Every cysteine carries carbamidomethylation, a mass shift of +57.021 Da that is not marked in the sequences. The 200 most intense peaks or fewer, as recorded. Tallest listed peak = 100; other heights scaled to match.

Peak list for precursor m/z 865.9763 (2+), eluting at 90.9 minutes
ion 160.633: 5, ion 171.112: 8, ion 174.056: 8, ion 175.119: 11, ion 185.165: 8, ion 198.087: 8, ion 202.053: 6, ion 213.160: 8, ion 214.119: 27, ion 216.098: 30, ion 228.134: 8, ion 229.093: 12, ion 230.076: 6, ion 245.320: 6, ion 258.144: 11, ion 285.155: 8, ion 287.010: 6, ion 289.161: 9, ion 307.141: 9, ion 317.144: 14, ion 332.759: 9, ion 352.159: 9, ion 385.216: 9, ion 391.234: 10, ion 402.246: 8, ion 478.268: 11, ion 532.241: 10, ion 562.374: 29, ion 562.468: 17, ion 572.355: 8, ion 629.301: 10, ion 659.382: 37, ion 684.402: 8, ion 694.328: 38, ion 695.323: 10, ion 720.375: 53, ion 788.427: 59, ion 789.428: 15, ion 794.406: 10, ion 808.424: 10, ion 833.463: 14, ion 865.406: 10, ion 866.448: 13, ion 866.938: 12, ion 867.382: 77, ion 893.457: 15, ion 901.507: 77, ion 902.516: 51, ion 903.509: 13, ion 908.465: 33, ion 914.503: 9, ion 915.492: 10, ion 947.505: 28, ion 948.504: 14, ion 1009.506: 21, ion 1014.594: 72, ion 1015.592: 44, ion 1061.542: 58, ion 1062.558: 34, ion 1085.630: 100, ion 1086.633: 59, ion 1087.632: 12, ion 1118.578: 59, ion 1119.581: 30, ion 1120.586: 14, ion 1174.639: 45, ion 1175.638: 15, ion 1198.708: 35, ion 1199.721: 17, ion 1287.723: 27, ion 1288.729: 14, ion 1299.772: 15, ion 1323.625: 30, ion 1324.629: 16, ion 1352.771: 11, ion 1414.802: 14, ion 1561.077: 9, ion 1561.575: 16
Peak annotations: 175.119: y1 +R, 572.355: y6, 659.382: y7 +S, 788.427: y8 +E, 901.507: y9 +I, 1014.594: y10 +I, 1085.630: y11 +A, 1198.708: y12 +L, 1299.772: y13 +T, 216.098: b2 +SQ, 317.144: b3 +T, 532.241: b5 +NT, 198.087: b2-18, 228.134: int. GGI, 285.155: int. GGGI, 789.428: y8 M+1, 902.516: y9 M+1, 1015.592: y10 M+1, 1086.633: y11 M+1, 1087.632: y11 M+2, 1199.721: y12 M+1
Proposed sequence: SQTNTLAIIESGGGILR via the M+1 peak, strong
PTMs: none | Calculated monoisotopic mass: 1728.9370 Da | Share of listed intensity explained: 40% | From protein: Adenomatous polyposis coli protein (APC, P25054) | Position in protein: 624-640 | Protein's organism: Homo sapiens | Observed mass: 1729.938 Da (M+1 peak)

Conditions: Organism(s): Homo sapiens. Sample details: strain: NB4; material: cells; medium: RPMI-1640; method: label-free nanoLC-MS/MS, Q Exactive, Top10 HCD. Protease used: trypsin. Fragmentation type: HCD.